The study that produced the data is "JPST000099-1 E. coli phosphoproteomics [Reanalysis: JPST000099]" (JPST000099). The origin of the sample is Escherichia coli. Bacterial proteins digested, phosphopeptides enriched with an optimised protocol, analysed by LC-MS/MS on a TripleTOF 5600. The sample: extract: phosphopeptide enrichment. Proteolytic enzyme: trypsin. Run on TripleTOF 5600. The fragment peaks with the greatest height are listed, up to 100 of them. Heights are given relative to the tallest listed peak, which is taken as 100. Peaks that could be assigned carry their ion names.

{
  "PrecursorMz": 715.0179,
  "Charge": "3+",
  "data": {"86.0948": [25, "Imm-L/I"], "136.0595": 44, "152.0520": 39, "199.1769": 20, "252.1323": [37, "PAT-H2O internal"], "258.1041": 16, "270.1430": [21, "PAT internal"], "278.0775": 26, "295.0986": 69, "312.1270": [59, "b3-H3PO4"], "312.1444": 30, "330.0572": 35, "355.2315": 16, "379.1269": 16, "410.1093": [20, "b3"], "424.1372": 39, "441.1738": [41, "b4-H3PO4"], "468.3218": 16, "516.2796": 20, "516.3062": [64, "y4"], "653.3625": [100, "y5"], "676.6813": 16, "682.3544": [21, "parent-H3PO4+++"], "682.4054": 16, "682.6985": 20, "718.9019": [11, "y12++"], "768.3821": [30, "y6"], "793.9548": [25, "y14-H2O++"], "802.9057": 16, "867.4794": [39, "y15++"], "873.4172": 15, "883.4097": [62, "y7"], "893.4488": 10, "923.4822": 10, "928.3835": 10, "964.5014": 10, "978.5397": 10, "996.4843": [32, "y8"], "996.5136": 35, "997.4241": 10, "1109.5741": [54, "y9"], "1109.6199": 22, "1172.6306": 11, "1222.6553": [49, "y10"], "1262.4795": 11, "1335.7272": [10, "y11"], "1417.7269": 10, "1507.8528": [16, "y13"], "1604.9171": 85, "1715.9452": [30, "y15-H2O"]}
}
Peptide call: S[+79.9663]NQEPATILLIDDHPMLR (high)
Monoisotopic mass: 2142.0181 Da
Explained intensity: 51%
Cleavages seen: 11 of 17
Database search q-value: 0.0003
From protein: Nitrate/nitrite response regulator protein NarL (narL, P0AF30)
Residues: 2-19
Species: Escherichia coli
Observed mass: 2142.032 Da
Residues the ladder does not order: S1-Q3, E4-P5, P15-R18